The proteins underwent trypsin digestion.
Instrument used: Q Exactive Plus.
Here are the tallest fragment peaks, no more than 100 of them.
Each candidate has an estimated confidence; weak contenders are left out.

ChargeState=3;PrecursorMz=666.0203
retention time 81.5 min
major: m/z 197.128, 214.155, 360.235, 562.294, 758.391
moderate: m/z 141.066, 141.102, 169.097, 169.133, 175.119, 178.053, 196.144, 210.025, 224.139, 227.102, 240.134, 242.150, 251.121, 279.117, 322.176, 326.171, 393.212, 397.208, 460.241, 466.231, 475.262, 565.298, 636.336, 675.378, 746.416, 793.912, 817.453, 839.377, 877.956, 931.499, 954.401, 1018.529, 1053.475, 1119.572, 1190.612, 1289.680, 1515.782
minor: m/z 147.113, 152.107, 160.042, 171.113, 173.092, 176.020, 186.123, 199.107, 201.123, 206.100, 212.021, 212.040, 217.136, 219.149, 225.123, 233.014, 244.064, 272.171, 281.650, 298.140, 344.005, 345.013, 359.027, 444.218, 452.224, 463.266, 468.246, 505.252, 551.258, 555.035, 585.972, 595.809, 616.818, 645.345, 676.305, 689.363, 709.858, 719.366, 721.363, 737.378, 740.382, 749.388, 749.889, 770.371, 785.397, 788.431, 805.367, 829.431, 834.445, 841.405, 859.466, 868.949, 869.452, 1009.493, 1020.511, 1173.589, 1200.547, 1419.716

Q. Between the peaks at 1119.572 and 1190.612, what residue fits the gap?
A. Taking the difference yields 71.040, in agreement with alanine (A), residue mass 71.037.

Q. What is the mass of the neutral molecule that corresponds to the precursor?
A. (m/z − 1.00728) × 3 = 1995.039 Da.

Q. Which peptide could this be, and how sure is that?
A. QLPAAPEVATSNAALSN[+0.9840]GKR 0.99

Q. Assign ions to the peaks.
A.
- a2, 214.155
- y15 2+, 758.391
- y3, 360.235
- y5, 562.294
- int(PA), 169.097
- int(PAA), 240.134
- y18 2+, 877.956
- y7, 746.416
- y6, 675.378
- y11, 1119.572
- y12, 1190.612
- b2, 242.150
- y10, 1018.529
- int(PE), 227.102
- y4, 475.262
- b3-NH3, 322.176
- int(PEV), 326.171
- y8, 817.453
- y16 2+, 793.912
- b2-H2O, 224.139
- b4-NH3, 393.212
- y1, 175.119
- y9, 931.499
- y15, 1515.782
- int(PAAPEV), 565.298
- int(PA-CO), 141.102
- y13-H2O 2+, 636.336
- int(PAAPE), 466.231
- int(APEV), 397.208
- y13, 1289.680
- y13 2+, 645.345
- int(PE-CO), 199.107
- b5-H2O, 463.266
- b7-H2O, 689.363
- y15-H2O 2+ isotope, 749.889
- y18-H2O 2+ isotope, 869.452
- int(APE), 298.140
- b9-H2O, 859.466
- y15-H2O 2+, 749.388
- b8-H2O, 788.431
- y12 2+, 595.809
- y18-H2O 2+, 868.949
- y17 2+, 829.431
- b2-NH3, 225.123
- y5 2+, 281.650
- int(GK), 186.123
- int(LS), 201.123
- int(AT), 173.092
- int(VA), 171.113
- y16-NH3 2+, 785.397
- y12-NH3, 1173.589

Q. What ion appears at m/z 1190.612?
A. m/z 1190.612 is assigned as y12, that is, the last 12 residues (ATSNAALSNGKR), charge 1+.

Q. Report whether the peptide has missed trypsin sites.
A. After K19; 1 in total.

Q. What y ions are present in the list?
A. y1, y3, y4, y5, y6, y7, y8, y9, y10, y11, y12, y13, y15, y16, y17 and y18.

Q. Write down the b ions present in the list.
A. b2.